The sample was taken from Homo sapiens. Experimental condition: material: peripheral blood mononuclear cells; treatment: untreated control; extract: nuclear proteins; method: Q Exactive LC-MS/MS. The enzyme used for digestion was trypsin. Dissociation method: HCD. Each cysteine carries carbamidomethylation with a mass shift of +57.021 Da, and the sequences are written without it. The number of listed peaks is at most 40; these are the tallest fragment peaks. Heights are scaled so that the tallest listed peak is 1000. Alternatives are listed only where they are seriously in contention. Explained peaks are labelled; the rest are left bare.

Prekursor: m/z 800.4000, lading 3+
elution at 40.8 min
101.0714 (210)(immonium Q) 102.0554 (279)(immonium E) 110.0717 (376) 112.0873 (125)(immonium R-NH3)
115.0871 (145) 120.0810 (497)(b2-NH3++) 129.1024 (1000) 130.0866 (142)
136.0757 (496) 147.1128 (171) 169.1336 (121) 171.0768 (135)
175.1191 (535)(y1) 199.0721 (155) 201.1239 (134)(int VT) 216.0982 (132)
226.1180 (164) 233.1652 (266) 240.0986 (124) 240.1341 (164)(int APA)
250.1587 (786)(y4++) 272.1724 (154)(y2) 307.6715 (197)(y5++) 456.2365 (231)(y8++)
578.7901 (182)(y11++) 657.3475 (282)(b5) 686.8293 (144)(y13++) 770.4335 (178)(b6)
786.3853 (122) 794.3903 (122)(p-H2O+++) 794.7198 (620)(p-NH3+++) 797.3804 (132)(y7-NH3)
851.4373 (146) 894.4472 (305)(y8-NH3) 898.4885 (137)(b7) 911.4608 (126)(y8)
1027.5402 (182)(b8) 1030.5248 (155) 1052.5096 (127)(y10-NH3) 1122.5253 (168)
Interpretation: RVTWNLQESESSAPAEDRAPR, probability 0.90
Formula: C100H159N33O36
Monoisotopic mass: 2398.1625 Da
Mass error: +6.5 ppm
Cleavages seen: 10 of 20
Measured neutral mass: 2398.178 Da